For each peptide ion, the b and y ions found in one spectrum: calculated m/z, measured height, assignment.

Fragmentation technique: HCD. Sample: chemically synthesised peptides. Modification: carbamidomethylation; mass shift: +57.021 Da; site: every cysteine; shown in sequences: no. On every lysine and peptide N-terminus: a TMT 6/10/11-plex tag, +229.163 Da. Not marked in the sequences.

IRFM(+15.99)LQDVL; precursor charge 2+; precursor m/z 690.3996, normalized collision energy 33
132.1019 3 y1
231.1703 4 y2
343.2543 1 b1
397.2332 2 b4(2+)
453.7753 2 b5(2+)
499.3554 1 b2
517.8046 7 b6(2+)
575.3181 100 b7(2+)
624.8522 30 b8(2+)
1034.6018 2 b6
1149.6288 3 b7

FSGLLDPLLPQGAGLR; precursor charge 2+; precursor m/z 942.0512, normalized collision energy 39
175.1190 11 y1
345.2245 2 y3
377.2386 13 b1
416.2616 2 y4
464.2707 9 b2
473.2831 2 y5
521.2921 15 b3
634.3762 20 b4
698.3944 16 y7
747.4603 10 b5
811.4785 3 y8
862.4872 58 b6
924.5625 2 y9
959.5400 2 b7
1021.6153 100 y10
1072.6240 7 b8
1136.6422 4 y11
1185.7081 4 b9
1249.7263 4 y12
1419.8318 3 y14
1506.8639 2 y15

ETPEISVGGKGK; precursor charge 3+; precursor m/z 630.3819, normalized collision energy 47
359.2128 100 b1
376.2757 14 y1
395.7812 2 y3(2+)
424.2919 4 y4(2+)
433.2972 31 y2
452.8026 10 y5(2+)
460.2605 54 b2
502.3369 4 y6(2+)
545.8528 6 y7(2+)
557.3132 1 b3
602.3949 4 y8(2+)
666.9162 1 y9(2+)
686.3558 35 b4
715.4426 6 y10(2+)
790.5551 2 y3
799.4399 8 b5
886.4719 7 b6
904.5980 11 y5
985.5403 1 b7
1003.6664 3 y6
1042.5618 1 b8
1090.6985 6 y7
1203.7825 1 y8

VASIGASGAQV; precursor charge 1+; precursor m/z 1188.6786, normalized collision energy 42
246.1448 2 y2
329.2386 87 b1
400.2757 85 b2
487.3078 100 b3
600.3918 16 b4
657.4133 34 b5
728.4504 10 b6
815.4824 4 b7
872.5039 5 b8
943.5410 1 b9

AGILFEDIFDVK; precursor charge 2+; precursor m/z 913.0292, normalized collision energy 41
301.2073 39 b1
358.2288 96 b2
376.2757 62 y1
471.3128 98 b3
475.3441 100 y2
584.3969 59 b4
590.3711 18 y3
731.4653 18 b5
737.4395 17 y4
850.5236 14 y5
860.5079 13 b6
965.5505 6 y6
975.5349 53 b7
1088.6189 6 b8
1094.5931 4 y7
1235.6874 3 b9
1241.6615 4 y8
1350.7142 11 b10
1354.7456 3 y9

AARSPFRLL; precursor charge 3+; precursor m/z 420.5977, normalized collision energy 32
132.1019 13 y1
245.1860 7 y2
264.6764 70 b3(2+)
301.2073 17 b1
308.1924 24 b4(2+)
323.2078 23 y5(2+)
366.7238 3 y6(2+)
372.2444 24 b2
401.2871 4 y3
430.2530 24 b6(2+)
480.2929 6 y8(2+)
548.3555 38 y4
645.4083 100 y5
732.4403 51 y6

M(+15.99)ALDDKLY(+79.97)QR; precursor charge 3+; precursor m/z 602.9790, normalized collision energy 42
175.1190 100 y1
303.1775 13 y2
377.2056 8 b1
448.2427 7 b2
508.7782 94 y5(2+)
546.2072 19 y3
561.3268 3 b3
566.2917 75 y6(2+)
574.8229 12 b6(2+)
623.8052 13 y7(2+)
631.3649 10 b7(2+)
659.2913 15 y4
680.3472 14 y8(2+)
715.8657 46 y9(2+)
791.3807 5 b5
1359.6871 3 y8

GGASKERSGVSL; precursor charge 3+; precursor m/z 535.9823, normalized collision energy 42
132.1019 55 y1
219.1339 100 y2
287.1917 11 b1
344.2131 19 b2
415.2502 38 b3
430.2737 72 b5(2+)
494.7950 79 b6(2+)
502.2823 13 b4
552.8323 13 y8(2+)
596.3484 6 y9(2+)
616.3616 13 b8(2+)
618.3569 34 y6
631.8669 6 y10(2+)
644.8723 13 b9(2+)
660.3777 36 y11(2+)
694.4066 9 b10(2+)
747.3995 9 y7